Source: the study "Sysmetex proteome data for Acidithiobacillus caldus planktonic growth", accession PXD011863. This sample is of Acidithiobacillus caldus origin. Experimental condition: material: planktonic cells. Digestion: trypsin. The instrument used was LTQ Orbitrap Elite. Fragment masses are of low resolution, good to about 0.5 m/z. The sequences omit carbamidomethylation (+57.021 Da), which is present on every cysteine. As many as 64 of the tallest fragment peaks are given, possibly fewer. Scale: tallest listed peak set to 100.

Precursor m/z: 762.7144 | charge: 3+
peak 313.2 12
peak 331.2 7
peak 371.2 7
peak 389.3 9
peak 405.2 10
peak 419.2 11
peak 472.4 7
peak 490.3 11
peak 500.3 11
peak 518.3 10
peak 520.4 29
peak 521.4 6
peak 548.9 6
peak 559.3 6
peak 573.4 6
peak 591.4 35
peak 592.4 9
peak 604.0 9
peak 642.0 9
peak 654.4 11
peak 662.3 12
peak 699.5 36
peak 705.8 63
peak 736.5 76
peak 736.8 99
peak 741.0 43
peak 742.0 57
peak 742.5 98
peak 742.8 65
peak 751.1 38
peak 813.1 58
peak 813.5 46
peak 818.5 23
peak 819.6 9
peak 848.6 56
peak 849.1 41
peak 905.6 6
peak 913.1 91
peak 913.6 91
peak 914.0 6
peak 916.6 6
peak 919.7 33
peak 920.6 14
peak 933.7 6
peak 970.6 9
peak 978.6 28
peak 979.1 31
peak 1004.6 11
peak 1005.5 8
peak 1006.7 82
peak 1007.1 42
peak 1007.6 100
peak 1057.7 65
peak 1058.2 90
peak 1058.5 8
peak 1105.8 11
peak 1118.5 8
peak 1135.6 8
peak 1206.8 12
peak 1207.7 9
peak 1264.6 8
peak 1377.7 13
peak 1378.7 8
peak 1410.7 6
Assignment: [Carbamyl]-ETGMEAAASLADLVQHLPHPR (highly likely)
Modified residues: carbamylation on the N-terminus | Elemental formula: C97H156N30O32S | Mass error: -0.4 ppm | Explained intensity: 29% | Backbone bonds with an ion: 9 of 20 | Source protein: 6-phosphogluconate dehydrogenase (Decarboxylating) (BAE27_01610, A0A1E7YR05) | Location: 45-65 | Precursor neutral mass: 2285.121 Da
Explained peaks:
mz,ion
913.1,y17^2
1057.7,y20^2
813.1,y15^2
742.0,y13^2
848.6,y16^2
1007.1,y19^2
591.4,b5
978.6,y18^2
1377.7,y12-H2O
662.3,b6
313.2,b3-H2O
1004.6,b10
592.4,b5+i
642.0,y11^2
1005.5,b10+i
1378.7,y12-H2O+i
331.2,b3
548.9,y9^2
573.4,b5-H2O